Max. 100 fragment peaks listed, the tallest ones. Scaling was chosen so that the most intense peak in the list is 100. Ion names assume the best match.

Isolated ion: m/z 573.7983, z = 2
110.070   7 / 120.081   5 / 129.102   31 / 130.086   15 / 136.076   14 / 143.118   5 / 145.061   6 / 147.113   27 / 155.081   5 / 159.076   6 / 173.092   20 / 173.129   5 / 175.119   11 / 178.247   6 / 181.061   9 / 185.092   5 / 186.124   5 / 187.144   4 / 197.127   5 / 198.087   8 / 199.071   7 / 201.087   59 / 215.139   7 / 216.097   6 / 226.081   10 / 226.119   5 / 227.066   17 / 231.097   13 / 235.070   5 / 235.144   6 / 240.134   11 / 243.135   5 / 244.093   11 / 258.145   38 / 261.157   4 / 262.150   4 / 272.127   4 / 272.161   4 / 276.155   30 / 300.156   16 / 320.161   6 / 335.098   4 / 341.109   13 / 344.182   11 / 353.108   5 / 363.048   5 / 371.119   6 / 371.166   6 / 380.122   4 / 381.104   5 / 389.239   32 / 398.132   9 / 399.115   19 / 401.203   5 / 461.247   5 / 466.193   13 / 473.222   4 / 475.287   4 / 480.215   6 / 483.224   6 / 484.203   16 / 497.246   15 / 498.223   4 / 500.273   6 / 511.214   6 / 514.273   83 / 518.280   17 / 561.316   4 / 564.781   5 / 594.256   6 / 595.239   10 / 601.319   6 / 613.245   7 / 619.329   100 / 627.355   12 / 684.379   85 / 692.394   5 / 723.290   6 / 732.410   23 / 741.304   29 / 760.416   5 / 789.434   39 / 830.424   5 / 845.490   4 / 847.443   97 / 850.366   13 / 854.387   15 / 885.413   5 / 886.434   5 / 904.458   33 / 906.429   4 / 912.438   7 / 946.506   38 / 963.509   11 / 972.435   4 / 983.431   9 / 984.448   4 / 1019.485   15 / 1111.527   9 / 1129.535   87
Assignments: 175.119 = y1 +R, 514.273 = y4 +PQN, 627.355 = y5 +L, 684.379 = y6 +G, 847.443 = y7 +Y, 946.506 = y8 +V, 201.087 = b2 +AE, 300.156 = b3 +V, 497.246 = y4-NH3, 830.424 = y7-NH3, 173.092 = a2, 272.161 = a3, 320.161 = int. VYG, 136.076 = imm. Y
Peptide candidates:
- AEVYGLPQNR [high, 99%]
Precursor error: -0.8 ppm | Intensity explained: 31% | Cleavages seen: 6 of 9 | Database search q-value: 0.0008 | Measured neutral mass: 1145.582 Da | Order not fixed by the main ion series: A1-E2, P7-N9

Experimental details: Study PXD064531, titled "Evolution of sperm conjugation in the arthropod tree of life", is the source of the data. Experimental condition: organism: Cuerna striata; material: spermatostyles (pooled from several males); extract: SDS-PAGE gel slice, in-gel tryptic digest; fraction: gel slice 3. The enzyme used for digestion was trypsin. Run on Orbitrap Fusion Lumos.